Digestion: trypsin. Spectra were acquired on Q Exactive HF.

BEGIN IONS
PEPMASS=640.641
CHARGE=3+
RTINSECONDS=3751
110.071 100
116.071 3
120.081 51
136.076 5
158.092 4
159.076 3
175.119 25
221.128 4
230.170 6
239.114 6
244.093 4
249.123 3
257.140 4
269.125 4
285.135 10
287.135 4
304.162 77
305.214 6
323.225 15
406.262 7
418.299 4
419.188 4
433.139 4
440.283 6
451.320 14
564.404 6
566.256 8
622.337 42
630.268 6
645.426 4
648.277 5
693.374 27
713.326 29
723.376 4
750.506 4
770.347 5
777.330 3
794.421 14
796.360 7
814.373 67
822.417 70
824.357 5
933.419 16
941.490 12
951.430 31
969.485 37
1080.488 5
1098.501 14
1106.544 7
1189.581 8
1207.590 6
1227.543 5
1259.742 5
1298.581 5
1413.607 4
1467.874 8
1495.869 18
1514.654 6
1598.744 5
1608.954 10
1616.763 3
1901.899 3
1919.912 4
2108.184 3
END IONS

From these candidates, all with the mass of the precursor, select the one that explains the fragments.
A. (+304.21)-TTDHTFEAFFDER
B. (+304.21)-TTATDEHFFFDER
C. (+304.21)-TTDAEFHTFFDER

The answer is C, (+304.21)-TTDAEFHTFFDER.

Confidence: firm, 99%
What each peak is: 175.12 y1+; 304.16 y2+; 419.19 y3+; 566.26 y4+; 713.33 y5+; 814.37 y6+; 951.43 y7+; 1098.50 y8+; 1227.54 y9+; 1298.58 y10+; 1413.61 y11+; 1514.65 y12+; 406.26 b1+; 622.34 b3+; 693.37 b4+; 822.42 b5+; 969.49 b6+; 1106.54 b7+; 1207.59 b8+; 1616.76 b11+; 158.09 y1-NH3+; 287.14 y2-NH3+; 796.36 y6-H2O+; 933.42 y7-H2O+; 1080.49 y8-H2O+; 1189.58 b8-H2O+; 1598.74 b11-H2O+; 794.42 a5+; 941.49 a6+; 1919.91 prec+; 221.13 TF-CO internal; 239.11 HT internal; 249.12 TF internal; 257.14 FH-CO internal; 285.14 FH internal; 110.07 imm. H; 120.08 imm. F; 305.21 whole tag